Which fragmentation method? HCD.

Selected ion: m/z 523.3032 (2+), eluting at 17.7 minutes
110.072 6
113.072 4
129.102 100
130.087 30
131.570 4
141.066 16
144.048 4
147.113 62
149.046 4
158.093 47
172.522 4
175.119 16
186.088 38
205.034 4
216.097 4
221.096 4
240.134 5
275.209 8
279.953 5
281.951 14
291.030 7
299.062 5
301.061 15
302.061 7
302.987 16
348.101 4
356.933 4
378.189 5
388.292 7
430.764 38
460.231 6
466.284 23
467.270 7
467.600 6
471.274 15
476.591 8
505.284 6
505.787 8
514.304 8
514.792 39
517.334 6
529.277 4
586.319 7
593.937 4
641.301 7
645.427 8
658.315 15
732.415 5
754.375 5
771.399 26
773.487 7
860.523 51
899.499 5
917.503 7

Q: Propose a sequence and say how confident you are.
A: NASQKEIKK (very high)

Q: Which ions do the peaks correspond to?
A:
129.102 → y1-H2O
147.113 → y1
860.523 → y7
158.093 → a2
514.792 → parent-NH3++
186.088 → b2
430.764 → y7++
130.087 → y1-NH3
771.399 → b7
466.284 → y8++
658.315 → b6
275.209 → y2
645.427 → y5
514.304 → parent-H2O++
388.292 → y3
773.487 → y6
517.334 → y4
754.375 → b7-NH3
899.499 → b8
529.277 → b5
216.097 → internal SQ

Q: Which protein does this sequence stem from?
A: DnaJ homolog subfamily A member 3, mitochondrial (DNAJA3, Q96EY1), residues 103 to 111.

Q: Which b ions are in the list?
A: b2, b5, b6, b7 and b8.

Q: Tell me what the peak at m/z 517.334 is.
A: m/z 517.334 represents y4, namely the last 4 residues (EIKK), charge 1+.